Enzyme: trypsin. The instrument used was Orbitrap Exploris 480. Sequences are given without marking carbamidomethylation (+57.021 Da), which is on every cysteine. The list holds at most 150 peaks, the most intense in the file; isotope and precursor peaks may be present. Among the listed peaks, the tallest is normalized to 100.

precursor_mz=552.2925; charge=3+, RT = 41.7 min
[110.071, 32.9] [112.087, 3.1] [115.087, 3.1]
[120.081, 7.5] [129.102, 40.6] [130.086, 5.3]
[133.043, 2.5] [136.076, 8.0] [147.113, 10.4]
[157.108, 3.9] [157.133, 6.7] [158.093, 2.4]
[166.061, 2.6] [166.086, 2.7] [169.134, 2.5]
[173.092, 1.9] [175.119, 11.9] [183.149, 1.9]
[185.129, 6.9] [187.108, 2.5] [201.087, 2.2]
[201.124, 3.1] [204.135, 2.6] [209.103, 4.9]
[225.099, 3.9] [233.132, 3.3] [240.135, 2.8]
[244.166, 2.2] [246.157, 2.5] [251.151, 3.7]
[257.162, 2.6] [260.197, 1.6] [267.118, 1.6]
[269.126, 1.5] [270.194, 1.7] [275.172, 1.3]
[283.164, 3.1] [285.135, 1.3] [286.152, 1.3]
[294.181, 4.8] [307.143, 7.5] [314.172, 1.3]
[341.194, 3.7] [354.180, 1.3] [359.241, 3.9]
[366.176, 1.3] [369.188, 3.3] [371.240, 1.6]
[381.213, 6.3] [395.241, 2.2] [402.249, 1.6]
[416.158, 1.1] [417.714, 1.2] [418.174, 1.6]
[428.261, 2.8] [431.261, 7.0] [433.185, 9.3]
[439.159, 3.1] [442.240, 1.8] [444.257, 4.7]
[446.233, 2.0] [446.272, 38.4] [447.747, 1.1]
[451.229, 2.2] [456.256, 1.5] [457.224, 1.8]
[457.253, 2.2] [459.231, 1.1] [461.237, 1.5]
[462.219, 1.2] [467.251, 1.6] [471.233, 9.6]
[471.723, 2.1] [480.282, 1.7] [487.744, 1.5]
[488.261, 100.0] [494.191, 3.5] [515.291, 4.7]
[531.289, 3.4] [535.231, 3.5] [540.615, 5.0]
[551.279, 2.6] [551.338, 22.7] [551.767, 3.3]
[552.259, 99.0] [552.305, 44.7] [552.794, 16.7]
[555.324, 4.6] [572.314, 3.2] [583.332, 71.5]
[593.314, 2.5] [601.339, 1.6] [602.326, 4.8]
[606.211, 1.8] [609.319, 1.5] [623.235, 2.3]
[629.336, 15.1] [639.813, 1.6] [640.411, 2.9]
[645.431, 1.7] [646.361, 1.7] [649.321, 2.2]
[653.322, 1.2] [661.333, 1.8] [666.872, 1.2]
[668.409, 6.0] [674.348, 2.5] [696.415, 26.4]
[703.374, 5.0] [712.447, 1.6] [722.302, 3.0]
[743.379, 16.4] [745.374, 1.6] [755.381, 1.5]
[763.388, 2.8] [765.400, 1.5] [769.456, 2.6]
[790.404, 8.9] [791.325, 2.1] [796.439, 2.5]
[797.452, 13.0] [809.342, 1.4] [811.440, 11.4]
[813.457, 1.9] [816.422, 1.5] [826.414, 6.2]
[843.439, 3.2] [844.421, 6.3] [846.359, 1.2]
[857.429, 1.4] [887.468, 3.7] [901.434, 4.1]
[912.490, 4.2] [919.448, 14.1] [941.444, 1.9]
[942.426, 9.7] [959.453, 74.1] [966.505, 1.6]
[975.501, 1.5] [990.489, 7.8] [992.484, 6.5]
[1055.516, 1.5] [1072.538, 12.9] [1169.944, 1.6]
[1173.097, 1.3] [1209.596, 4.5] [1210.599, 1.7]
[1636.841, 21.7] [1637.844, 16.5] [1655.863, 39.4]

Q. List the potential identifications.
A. RLTGSGGNTDIHSLAR, very strong

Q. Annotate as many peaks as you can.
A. imm. H = 110.07 | imm. R-NH3 = 112.09 | y(1)-H2O = 157.11 | int LA-CO = 157.13 | y(1)-NH3 = 158.09 | y(1) = 175.12 | int LA = 185.13 | int SL = 201.12 | int HS = 225.10 | y(2) = 246.16 | int IH = 251.15 | b(2) = 270.19 | y(5)-H2O++ = 283.16 | y(3) = 359.24 | int DIH = 366.18 | b(3) = 371.24 | b(4) = 428.26 | y(4) = 446.27 | y(8)-H2O++ = 447.75 | b(10)-NH3++ = 471.72 | b(5) = 515.29 | b(6) = 572.31 | y(5) = 583.33 | a(7) = 601.34 | b(7) = 629.34 | b(13)-H2O++ = 639.81 | y(6) = 696.42 | b(8) = 743.38 | y(7) = 811.44 | b(9)-H2O = 826.41 | b(9) = 844.42 | y(8) = 912.49 | b(10)-H2O = 941.44 | b(10)-NH3 = 942.43 | b(10) = 959.45 | b(11)-NH3 = 1055.52 | b(11) = 1072.54 | b(12) = 1209.60 | b(12) M+1 = 1210.60

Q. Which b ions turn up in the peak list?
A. b2, b3, b4, b5, b6, b7, b8, b9, b10, b11 and b12.

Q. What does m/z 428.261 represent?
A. mz=428.261; ion=b(4); description=the first 4 residues (RLTG), charge 1+

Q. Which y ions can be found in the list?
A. y1, y2, y3, y4, y5, y6, y7 and y8.